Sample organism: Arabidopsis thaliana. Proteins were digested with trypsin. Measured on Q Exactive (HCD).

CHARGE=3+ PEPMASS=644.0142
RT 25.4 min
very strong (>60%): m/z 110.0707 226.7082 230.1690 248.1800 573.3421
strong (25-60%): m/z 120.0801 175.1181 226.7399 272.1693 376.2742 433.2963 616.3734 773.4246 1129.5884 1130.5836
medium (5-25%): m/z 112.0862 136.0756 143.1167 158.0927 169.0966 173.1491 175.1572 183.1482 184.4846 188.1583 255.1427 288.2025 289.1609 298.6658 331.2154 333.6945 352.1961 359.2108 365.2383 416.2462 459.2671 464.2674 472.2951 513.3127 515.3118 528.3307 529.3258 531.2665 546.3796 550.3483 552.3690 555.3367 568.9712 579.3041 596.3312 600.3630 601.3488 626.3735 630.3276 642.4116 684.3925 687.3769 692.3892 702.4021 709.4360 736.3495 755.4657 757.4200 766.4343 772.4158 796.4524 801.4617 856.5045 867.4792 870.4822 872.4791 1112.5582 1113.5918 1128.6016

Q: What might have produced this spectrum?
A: [TMT6plex]-GVQSTVFDTGIHGLGGR
Conf.: confident

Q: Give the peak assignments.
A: 110.0707 is imm(H), 112.0862 is imm(R-NH3), 120.0801 is imm(F), 158.0927 is y1-NH3+, 175.1181 is y1+, 230.1690 is tag ion, 289.1609 is y3+, 298.6658 is y6++, 459.2671 is y5+, 579.3041 is y6-NH3+, 596.3312 is y6+, 601.3488 is b4+, 684.3925 is b5-H2O+, 692.3892 is y7-NH3+, 702.4021 is b5+, 766.4343 is y8+, 801.4617 is b6+, 867.4792 is y9+, 1112.5582 is y11-NH3+, 1129.5884 is y11+, 1130.5836 is y11+ isotope

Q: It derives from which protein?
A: AT3g04650/F7O18_13 (At3g04650, Q9SR09), residues 115 to 131 (other genes whose proteins hold it: 2).

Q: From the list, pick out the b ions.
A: b4, b5 and b6.